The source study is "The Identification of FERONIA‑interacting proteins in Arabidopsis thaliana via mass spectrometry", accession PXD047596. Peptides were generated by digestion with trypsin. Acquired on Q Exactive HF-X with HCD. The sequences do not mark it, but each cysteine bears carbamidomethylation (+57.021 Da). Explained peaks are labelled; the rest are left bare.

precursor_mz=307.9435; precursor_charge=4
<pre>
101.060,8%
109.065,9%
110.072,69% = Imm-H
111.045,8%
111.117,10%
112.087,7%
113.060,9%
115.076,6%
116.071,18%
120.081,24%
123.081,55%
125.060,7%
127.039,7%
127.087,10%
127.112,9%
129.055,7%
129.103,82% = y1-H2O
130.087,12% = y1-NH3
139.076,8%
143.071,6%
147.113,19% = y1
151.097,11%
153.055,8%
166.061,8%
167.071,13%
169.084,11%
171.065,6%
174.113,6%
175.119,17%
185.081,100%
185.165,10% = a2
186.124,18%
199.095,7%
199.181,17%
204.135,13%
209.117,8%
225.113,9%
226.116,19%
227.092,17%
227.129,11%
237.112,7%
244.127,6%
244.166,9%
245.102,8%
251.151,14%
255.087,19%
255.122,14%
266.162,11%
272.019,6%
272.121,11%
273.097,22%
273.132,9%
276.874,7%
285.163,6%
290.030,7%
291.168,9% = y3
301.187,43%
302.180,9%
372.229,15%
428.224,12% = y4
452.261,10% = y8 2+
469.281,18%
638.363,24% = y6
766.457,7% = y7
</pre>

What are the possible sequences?
* VIIHKPIHGSK - 0.98

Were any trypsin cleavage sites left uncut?
None present.